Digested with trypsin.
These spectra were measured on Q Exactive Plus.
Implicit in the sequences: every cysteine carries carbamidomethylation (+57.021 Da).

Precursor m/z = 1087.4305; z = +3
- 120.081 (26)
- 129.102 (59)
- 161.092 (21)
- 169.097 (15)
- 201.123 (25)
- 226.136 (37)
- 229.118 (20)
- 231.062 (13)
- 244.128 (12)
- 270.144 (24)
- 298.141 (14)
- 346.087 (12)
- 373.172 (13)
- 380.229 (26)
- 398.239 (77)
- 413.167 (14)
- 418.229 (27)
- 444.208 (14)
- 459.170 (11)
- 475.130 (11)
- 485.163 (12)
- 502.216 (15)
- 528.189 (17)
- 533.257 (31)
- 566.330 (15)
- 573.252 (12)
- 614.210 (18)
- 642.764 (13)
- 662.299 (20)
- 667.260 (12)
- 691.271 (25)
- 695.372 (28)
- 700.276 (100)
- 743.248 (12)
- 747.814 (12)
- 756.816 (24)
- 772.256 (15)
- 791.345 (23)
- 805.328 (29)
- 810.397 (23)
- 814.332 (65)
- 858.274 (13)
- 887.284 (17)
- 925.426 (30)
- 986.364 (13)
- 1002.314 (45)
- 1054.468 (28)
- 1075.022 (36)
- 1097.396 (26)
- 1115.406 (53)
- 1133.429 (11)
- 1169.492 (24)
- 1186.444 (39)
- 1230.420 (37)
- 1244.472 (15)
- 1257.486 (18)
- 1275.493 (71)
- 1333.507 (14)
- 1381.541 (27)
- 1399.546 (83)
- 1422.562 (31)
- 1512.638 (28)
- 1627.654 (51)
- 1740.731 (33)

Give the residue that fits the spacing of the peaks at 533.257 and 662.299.
The residue matching the gap of 129.042 is glutamate (E), residue mass 129.043.

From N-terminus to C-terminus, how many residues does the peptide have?
It has 29 residues.

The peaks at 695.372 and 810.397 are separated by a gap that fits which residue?
The gap amounts to 115.025; the matching residue is aspartate (D) at residue mass 115.027.

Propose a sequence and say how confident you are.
{"KPATPAEDDEDDDIDLFGS(+79.97)DNEEEDKEAA": 0.99}

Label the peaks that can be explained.
immonium F = 120.081, y2 = 161.092, internal PA = 169.097, internal DI-CO = 201.123, internal DI = 229.118, internal DD = 231.062, internal DK = 244.128, internal PAT = 270.144, internal PAE = 298.141, internal DDD = 346.087, internal EDK = 373.172, b4-H2O = 380.229, b4 = 398.239, internal PAED = 413.167, y4 = 418.229, internal DKEA = 444.208, internal DDDI = 459.170, internal DDED = 475.130, internal EEDK = 502.216, internal PAEDD = 528.189, y5 = 533.257, b6 = 566.330, b12++ = 642.764, y6 = 662.299, b13-H2O++ = 691.271, b7 = 695.372, b13++ = 700.276, b14-H2O++ = 747.814, b14++ = 756.816, y7 = 791.345, b15-H2O++ = 805.328, b8 = 810.397, b15++ = 814.332, b9 = 925.426, b10 = 1054.468, b11 = 1169.492, y12-H3PO4 = 1275.493, b13-H2O = 1381.541, b13 = 1399.546, y13-H3PO4 = 1422.562, b14 = 1512.638, b15 = 1627.654, b16 = 1740.731